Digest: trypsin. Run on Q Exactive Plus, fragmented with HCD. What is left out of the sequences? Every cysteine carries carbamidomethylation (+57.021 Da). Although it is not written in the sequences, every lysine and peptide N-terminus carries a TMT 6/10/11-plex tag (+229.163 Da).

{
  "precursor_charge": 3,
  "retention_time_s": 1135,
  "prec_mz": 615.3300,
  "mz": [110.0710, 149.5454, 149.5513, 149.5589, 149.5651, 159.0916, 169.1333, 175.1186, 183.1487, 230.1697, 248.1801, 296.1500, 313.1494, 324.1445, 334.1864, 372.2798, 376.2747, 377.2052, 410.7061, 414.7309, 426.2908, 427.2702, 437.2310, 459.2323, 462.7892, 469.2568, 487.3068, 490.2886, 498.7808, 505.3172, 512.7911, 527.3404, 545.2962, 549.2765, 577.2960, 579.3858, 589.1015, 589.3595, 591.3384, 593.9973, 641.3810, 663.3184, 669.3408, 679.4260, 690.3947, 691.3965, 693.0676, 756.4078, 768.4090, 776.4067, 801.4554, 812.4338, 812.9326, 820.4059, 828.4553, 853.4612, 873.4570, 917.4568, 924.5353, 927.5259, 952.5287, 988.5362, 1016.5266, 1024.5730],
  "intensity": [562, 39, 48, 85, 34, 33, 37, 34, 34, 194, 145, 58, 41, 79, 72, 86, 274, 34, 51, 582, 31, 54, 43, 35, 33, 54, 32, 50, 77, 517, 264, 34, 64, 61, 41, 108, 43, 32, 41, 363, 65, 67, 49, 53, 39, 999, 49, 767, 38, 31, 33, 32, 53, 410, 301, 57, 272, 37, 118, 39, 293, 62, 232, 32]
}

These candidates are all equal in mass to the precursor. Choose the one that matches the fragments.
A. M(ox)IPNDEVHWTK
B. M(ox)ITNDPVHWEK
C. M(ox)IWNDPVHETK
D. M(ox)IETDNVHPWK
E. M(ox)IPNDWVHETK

Answer B: M(ox)ITNDPVHWEK. Matched b and y ions: 3 for A, 15 for B, 3 for C, 3 for D and 3 for E.

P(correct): 99%
Assigned peaks: 376.27: y1 +K, 505.32: y2 +E, 691.40: y3 +W, 828.46: y4 +H, 414.73: y4++, 927.53: y5 +V, 1024.57: y6 +P, 512.79: y6++, 377.21: b1 +M(ox), 490.29: b2 +I, 591.34: b3 +T, 820.41: b5 +ND, 917.46: b6 +P, 1016.53: b7 +V, 577.30: b8++ +H, 487.31: y2-H2O, 669.34: y9-NH3++, 426.29: b2-CH4SO, 527.34: b3-CH4SO, 641.38: b4-CH4SO, 756.41: b5-CH4SO, 853.46: b6-CH4SO, 952.53: b7-CH4SO, 988.54: a7, 594.00: prec-CH4SO+++, 296.15: internal HW-CO, 324.14: internal HW, 334.19: internal PVH, 110.07: immonium H, 159.09: immonium W, 230.17: whole tag